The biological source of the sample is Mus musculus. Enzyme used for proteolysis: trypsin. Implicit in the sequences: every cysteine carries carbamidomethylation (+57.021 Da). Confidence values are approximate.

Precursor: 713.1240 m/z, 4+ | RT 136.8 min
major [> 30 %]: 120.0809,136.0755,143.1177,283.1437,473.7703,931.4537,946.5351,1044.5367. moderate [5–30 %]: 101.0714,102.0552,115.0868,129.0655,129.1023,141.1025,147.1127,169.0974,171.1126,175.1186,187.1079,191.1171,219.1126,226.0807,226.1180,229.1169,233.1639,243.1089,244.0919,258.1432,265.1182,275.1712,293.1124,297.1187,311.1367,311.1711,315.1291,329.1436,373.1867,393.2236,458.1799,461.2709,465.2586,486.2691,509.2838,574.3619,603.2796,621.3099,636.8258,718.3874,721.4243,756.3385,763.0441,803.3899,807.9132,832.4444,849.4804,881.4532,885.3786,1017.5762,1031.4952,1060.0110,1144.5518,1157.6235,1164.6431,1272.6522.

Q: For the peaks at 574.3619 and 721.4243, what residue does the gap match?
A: The spacing comes out at 147.0624. That corresponds to phenylalanine (F), residue mass 147.0684.

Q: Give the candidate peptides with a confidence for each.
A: AGLSLKDMDLIDVNEAFAPQFLSVQK (prob. 99%)

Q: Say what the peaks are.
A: a2 = 101.07; Imm-E = 102.06; Imm-F = 120.08; b2 = 129.07; y1-H2O = 129.10; int(AP-CO) = 141.10; int(GL-CO) = 143.12; y1 = 147.11; int(AP) = 169.10; int(GL) = 171.11; int(SV) = 187.11; int(AF-CO) = 191.12; int(AF) = 219.11; int(NE-H2O) = 226.08; int(PQ) = 226.12; int(DL) = 229.12; int(NE) = 244.09; y2-NH3 = 258.14; y2 = 275.17; int(NEA-H2O) = 297.12; b4-H2O = 311.17; int(NEA) = 315.13; int(DVN) = 329.14; int(PQF) = 373.19; y4 = 461.27; y8-NH3++ = 465.26; y8++ = 473.77; int(PQFL) = 486.27; y9++ = 509.28; y5 = 574.36; b12++ = 636.83; y6 = 721.42; b15++ = 807.91; y7 = 849.48; b9 = 931.45; y8 = 946.54; y9 = 1017.58; b10 = 1044.54; b11 = 1157.62; y10 = 1164.64; b12 = 1272.65